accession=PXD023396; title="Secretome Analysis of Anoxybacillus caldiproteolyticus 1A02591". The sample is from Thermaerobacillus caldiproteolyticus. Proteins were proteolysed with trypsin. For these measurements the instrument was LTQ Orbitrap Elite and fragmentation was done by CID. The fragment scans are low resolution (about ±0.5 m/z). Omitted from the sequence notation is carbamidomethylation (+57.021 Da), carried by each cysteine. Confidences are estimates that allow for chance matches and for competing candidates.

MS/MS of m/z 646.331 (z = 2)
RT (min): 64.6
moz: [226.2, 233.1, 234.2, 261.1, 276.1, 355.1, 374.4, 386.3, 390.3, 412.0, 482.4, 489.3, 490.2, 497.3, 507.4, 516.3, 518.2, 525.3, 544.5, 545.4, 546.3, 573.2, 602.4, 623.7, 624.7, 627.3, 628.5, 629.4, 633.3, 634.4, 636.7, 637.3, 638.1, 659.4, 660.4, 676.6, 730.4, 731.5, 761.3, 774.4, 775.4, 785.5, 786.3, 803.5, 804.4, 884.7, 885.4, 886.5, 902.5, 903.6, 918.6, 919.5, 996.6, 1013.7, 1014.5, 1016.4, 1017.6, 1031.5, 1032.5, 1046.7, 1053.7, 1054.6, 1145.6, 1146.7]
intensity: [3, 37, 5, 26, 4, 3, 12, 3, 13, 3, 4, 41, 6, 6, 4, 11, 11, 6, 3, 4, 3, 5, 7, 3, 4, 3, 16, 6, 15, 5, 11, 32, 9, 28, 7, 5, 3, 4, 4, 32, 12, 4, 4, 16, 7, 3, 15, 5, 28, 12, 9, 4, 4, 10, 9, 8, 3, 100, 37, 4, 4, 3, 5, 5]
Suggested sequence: FIEQDGIDLNK (prob. 99%)
Modifications: none | Matched intensity: 74% | Bond coverage: 8 of 10 | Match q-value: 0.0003 | From protein: Multiple sugar transport system substrate-binding protein (HNR31_001587, A0A7V9Z6D5) | Taxon: Thermaerobacillus caldiproteolyticus | Observed mass: 1290.647 Da | Order not shown by the fragments: F1-I2, L9-N10
Labelled peaks: 233.1 a2, 261.1 y2 or b2, 374.4 y3, 390.3 b3, 489.3 y4, 516.3 y9²⁺, 518.2 b4, 602.4 y5, 633.3 b5, 634.4 b5 M+1, 637.3 prec-H2O²⁺, 659.4 y6, 660.4 y6 M+1, 774.4 y7, 775.4 y7 M+1, 785.5 b7-H2O, 786.3 b7-NH3, 803.5 b7, 804.4 b7 M+1, 885.4 y8-NH3, 886.5 y8-NH3 M+1, 902.5 y8, 903.6 y8 M+1, 918.6 b8, 919.5 b8 M+1, 1031.5 y9, 1032.5 y9 M+1, 1145.6 b10